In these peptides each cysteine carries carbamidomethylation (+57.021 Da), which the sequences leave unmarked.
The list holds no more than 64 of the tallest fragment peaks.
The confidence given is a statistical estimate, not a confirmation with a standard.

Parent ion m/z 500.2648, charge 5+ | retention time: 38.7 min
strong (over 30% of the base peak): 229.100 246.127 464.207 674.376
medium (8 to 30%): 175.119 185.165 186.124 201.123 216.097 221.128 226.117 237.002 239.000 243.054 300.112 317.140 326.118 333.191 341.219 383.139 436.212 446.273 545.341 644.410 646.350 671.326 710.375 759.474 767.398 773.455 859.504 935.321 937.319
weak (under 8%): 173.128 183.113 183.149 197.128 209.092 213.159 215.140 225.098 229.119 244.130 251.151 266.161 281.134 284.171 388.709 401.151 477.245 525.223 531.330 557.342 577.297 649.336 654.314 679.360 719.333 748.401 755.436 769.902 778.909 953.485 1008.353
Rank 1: CRFPIAPVHSEGSTVGKEVSALR [0.90]
Mods: only the fixed ones
Error: -1.2 ppm
Intensity explained: 39%
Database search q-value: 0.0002
Protein's organism: Elysia crispata
Annotated peaks: {"175.119": "y1", "281.134": "b4++", "300.112": "b2-NH3", "317.140": "b2", "436.212": "a3", "446.273": "y4", "464.207": "b3", "545.341": "y5", "646.350": "y19+++", "674.376": "y6", "710.375": "y14++", "769.902": "y15-H2O++", "778.909": "y15++", "859.504": "y8"}

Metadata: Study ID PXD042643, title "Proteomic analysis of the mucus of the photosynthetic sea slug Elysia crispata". Source organism: Elysia crispata. Digestion: trypsin. Instrument used: Q Exactive. Fragmentation used: HCD.